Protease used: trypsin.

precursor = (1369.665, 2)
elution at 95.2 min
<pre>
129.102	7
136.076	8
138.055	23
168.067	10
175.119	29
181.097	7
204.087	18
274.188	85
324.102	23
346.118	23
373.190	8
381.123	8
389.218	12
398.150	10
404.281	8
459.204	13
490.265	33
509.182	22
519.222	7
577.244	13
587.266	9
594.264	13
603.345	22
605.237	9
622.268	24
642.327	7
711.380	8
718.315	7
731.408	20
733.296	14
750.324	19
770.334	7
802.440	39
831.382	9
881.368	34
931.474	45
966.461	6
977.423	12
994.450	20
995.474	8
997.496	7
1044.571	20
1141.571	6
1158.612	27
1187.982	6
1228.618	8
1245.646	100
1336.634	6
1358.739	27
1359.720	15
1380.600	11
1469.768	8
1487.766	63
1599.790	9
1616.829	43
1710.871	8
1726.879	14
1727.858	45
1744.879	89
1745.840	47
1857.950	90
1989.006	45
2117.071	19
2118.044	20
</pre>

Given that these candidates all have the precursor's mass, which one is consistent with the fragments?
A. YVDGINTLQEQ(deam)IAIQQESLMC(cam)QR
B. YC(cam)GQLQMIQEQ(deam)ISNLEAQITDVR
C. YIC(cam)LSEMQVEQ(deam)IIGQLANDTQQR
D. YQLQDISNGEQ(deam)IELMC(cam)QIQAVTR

B fits best. Matched fragment ions of the b and y series: 1 for A, 26 for B, 1 for C and 1 for D.

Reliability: secure
Ions assigned:
* 136.076 = immonium Y
* 175.119 = y1
* 274.188 = y2
* 324.102 = b2
* 346.118 = internal-C(cam)GQ
* 373.190 = internal-LQM
* 381.123 = b3
* 389.218 = y3
* 459.204 = internal-C(cam)GQL
* 490.265 = y4
* 509.182 = b4
* 603.345 = y5
* 605.237 = b5-NH3
* 622.268 = b5
* 731.408 = y6
* 733.296 = b6-NH3
* 750.324 = b6
* 802.440 = y7
* 881.368 = b7
* 931.474 = y8
* 966.461 = a8
* 977.423 = b8-NH3
* 994.450 = b8
* 1044.571 = y9
* 1141.571 = y10-NH3
* 1158.612 = y10
* 1228.618 = y11-NH3
* 1245.646 = y11
* 1358.739 = y12
* 1380.600 = b11
* 1469.768 = y13-H2O
* 1487.766 = y13
* 1599.790 = y14-NH3
* 1616.829 = y14
* 1726.879 = y15-H2O
* 1727.858 = y15-NH3
* 1744.879 = y15
* 1857.950 = y16
* 1989.006 = y17
* 2117.071 = y18